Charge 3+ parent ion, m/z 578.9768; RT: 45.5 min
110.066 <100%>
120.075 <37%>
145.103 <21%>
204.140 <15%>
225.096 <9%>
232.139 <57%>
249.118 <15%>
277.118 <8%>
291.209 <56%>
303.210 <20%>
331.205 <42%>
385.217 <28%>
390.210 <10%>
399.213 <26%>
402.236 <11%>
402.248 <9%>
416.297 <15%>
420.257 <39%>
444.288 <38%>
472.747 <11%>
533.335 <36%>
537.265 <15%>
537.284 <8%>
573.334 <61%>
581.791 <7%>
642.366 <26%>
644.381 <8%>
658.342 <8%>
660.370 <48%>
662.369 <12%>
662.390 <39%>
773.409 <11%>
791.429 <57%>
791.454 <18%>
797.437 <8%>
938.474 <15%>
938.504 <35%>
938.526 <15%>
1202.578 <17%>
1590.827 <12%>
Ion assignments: 291.209 [y1 +K(itraq4)]; 420.257 [y2 +E]; 533.335 [y3 +L]; 662.390 [y4 +E]; 791.429 [y5 +E]; 938.504 [y6 +F]; 581.791 [y8²⁺ +SH]; 232.139 [b1 +(itraq4)-S]; 331.205 [b2 +V]; 444.288 [b3 +L]; 573.334 [b4 +E]; 660.370 [b5 +S]; 797.437 [b6 +H]; 399.213 [b6²⁺]; 472.747 [b7²⁺ +F]; 537.265 [b8²⁺ +E]; 1202.578 [b9 +E]; 658.342 [b10²⁺ +L]; 402.248 [y2-H2O]; 644.381 [y4-H2O]; 773.409 [y5-H2O]; 642.366 [b5-H2O]; 390.210 [b6-H2O²⁺]; 303.210 [a2]; 416.297 [a3]; 225.096 [internal SH]; 277.118 [internal FE]
Best candidate: (itraq4)-SVLESHFEELEK(itraq4) (prob. 0.99)
Calculated monoisotopic mass: 1733.9080 Da
Error: +0.4 ppm
Neutral mass: 1733.909 Da

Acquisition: The sample derives from Arabidopsis thaliana. The study searched for proteins downstream of the ubiquitin-conjugating enzyme PHO2 in Arabidopsis roots. It used iTRAQ-labelled quantitative membrane proteomics, comparing wild type and the pho2 mutant under two phosphate growth conditions, with SCX-fractionated replicate sets. Sample conditions: material: root; fraction: SCX fraction 48. Protease used: trypsin. The instrument used was TripleTOF 5600.